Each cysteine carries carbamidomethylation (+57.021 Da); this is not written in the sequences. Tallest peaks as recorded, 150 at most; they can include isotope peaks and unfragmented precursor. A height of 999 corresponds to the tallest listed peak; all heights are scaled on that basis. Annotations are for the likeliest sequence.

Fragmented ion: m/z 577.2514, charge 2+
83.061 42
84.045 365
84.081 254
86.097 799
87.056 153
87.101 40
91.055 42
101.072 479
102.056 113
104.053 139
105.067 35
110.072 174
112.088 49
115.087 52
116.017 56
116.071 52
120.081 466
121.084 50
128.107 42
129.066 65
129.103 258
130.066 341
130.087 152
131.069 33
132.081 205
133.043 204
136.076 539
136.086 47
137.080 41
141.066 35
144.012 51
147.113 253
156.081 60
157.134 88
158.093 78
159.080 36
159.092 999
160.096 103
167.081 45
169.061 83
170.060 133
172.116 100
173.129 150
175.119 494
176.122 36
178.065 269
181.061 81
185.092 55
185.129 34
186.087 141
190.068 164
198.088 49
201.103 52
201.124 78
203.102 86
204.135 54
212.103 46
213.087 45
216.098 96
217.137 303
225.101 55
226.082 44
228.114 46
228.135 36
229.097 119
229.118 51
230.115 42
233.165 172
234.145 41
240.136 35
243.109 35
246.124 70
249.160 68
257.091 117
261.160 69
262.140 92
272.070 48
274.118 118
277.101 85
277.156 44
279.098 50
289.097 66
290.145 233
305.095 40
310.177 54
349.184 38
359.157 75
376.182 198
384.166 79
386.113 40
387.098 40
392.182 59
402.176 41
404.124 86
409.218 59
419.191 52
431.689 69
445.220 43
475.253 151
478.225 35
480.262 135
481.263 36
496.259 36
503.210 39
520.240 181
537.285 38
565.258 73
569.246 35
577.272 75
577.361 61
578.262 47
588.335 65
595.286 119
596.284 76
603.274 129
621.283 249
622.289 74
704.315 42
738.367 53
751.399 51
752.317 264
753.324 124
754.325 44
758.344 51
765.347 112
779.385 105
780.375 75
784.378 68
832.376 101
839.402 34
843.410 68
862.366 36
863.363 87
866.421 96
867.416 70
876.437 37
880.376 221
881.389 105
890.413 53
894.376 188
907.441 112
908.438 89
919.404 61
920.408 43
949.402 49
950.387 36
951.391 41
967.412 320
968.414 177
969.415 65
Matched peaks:
mz,ion
175.119,y1 +R
290.145,y2 +D
419.191,y3 +E
520.240,y4 +T
621.283,y5 +T
752.317,y6 +M
880.376,y7 +Q
967.412,y8 +S
274.118,b2 +WS
402.176,b3 +Q
158.093,y1-17
503.210,y4-17
603.274,y5-18
862.366,y7-18
863.363,y7-17
431.689,y7-18(2+)
949.402,y8-18
950.387,y8-17
384.166,b3-18
246.124,a2
84.045,imm E-18
101.072,imm Q
102.056,imm E
104.053,imm M
112.088,imm R-17
159.092,imm W
160.096,imm W 13C
176.122,y1 13C
622.289,y5 13C
753.324,y6 13C
754.325,y6 13C2
951.391,y8-17 13C
968.414,y8 13C
969.415,y8 13C2
Putative peptide: WSQMTTEDR 0.99
Precursor mass error: +1.1 ppm
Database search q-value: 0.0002
Precursor neutral mass: 1152.488 Da
Order not fixed by the main ion series: none

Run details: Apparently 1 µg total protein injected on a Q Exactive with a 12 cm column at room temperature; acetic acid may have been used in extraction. The proteins were cleaved with trypsin. Note that fragmentation was by HCD.